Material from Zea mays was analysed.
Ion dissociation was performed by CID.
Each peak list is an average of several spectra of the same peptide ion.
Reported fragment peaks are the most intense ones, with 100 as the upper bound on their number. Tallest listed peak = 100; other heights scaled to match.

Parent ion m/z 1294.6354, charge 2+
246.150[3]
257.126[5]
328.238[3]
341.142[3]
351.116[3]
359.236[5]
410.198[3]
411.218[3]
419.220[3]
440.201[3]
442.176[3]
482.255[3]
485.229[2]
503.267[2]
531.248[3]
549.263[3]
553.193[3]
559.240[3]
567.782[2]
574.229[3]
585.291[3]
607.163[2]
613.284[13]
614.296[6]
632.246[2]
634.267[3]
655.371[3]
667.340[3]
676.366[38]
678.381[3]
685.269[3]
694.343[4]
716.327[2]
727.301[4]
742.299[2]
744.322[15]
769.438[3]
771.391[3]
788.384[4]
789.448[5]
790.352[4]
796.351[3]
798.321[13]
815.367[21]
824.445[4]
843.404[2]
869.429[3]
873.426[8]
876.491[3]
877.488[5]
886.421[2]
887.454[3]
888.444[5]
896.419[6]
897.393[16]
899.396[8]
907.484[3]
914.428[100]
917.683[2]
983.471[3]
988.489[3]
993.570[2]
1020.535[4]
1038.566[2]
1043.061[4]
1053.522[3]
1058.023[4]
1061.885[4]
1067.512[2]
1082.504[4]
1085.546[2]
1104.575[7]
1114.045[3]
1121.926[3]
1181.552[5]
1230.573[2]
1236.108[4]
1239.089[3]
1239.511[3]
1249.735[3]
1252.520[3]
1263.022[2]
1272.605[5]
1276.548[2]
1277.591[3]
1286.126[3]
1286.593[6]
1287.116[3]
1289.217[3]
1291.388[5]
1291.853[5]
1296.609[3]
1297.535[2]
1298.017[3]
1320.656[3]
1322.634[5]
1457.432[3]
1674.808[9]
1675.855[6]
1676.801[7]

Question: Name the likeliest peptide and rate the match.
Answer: DIQQQMAVPAWDTPMSLPGYIAR
Probability: 99%

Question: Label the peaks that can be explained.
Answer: y2 = 246.150; y3 = 359.236; b4 = 485.229; a5 = 585.291; b5 = 613.284; b5 isotope = 614.296; y6 = 676.366; a6 = 716.327; b6-NH3 = 727.301; b6 = 744.322; y7 = 789.448; b7-NH3 = 798.321; b7 = 815.367; y8 = 876.491; a8 = 886.421; y16^2+ = 887.454; b8-H2O = 896.419; b8-NH3 = 897.393; b8 = 914.428; y18^2+ = 988.489; b10 = 1082.504; y10 = 1104.575; precursor-NH3^2+ = 1286.126; y12 = 1320.656; y15 = 1674.808

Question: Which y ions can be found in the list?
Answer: y2, y3, y6, y7, y8, y10, y12, y15, y16 and y18.

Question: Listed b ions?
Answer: b4, b5, b6, b7, b8 and b10.